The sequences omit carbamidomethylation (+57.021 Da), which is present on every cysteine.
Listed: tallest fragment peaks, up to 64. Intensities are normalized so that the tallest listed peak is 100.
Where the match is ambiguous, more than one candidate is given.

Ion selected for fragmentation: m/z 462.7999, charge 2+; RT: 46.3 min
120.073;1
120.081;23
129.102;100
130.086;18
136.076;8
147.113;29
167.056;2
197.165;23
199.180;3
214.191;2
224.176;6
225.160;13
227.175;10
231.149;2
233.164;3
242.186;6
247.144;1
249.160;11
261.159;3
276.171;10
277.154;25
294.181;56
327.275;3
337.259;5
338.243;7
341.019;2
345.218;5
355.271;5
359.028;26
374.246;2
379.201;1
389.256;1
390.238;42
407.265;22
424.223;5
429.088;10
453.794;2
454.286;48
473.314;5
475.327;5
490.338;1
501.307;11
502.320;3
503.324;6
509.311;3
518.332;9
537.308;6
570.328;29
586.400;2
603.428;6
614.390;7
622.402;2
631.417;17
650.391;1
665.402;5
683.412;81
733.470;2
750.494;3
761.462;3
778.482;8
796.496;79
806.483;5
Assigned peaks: immonium F 120.08, y1-H2O 129.10, y1-NH3 130.09, immonium Y 136.08, y1 147.11, internal-LL-CO 199.18, a2 214.19, b2-H2O 224.18, b2-NH3 225.16, internal-LL 227.18, internal-IF-CO 233.16, b2 242.19, internal-IF 261.16, y2-H2O 276.17, y2-NH3 277.15, y2 294.18, a3 327.28, b3-H2O 337.26, b3-NH3 338.24, b3 355.27, y3-H2O 389.26, y3-NH3 390.24, y3 407.27, internal-YIF 424.22, p-H2O²⁺ 453.79, p-NH3²⁺ 454.29, a4 490.34, b4-NH3 501.31, internal-LLYI 503.32, b4 518.33, internal-LYIF 537.31, y4 570.33, b5-NH3 614.39, b5 631.42, y5 683.41, a6 750.49, b6-NH3 761.46, b6 778.48, y6 796.50
Hits:
1. KLLYIFK | 99%
Elemental formula: C48H77N9O9 | Calculated monoisotopic mass: 923.5844 Da | Backbone bonds with an ion: 6 of 6 | Species: Homo sapiens

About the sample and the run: Organism(s): Homo sapiens. Protein cleavage by trypsin. Fragmentation used: HCD.